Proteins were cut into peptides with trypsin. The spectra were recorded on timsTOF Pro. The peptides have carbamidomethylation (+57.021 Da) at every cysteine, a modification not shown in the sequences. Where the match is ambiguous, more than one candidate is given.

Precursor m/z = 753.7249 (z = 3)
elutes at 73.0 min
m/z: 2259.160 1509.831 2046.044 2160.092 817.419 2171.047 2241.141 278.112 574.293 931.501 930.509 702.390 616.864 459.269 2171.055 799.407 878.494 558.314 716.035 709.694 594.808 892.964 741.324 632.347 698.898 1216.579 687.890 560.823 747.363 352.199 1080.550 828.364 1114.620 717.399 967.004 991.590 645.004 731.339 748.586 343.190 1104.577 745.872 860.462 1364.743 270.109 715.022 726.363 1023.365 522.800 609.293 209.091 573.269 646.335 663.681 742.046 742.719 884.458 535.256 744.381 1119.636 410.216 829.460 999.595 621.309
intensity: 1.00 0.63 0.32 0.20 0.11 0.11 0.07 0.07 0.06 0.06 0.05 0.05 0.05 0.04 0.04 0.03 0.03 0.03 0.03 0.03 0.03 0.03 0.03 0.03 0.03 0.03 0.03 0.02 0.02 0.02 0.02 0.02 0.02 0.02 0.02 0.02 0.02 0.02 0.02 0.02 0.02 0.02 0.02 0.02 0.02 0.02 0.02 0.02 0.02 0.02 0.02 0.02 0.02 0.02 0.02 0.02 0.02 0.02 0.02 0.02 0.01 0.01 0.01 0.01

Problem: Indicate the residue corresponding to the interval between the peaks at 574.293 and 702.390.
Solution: The gap amounts to 128.097; the matching residue is lysine (K) at residue mass 128.095.

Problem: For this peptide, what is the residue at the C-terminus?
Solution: R, arginine.

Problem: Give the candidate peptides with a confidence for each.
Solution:
1. VNGGFEHSGLFALIDKDGNIR (firm)

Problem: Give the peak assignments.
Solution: [(343.19, "y6-NH3^2"), (459.27, "y4"), (573.27, "b11^2"), (574.29, "y5"), (663.68, "y18^3"), (687.89, "y12^2"), (702.39, "y6"), (741.32, "b7"), (799.41, "y7-H2O"), (817.42, "y7"), (828.36, "b8"), (884.46, "y16-NH3^2"), (892.96, "y16^2"), (930.51, "y8"), (1080.55, "y20^2"), (1114.62, "y10"), (1216.58, "b12"), (2046.04, "y19"), (2160.09, "y20"), (2259.16, "prec")]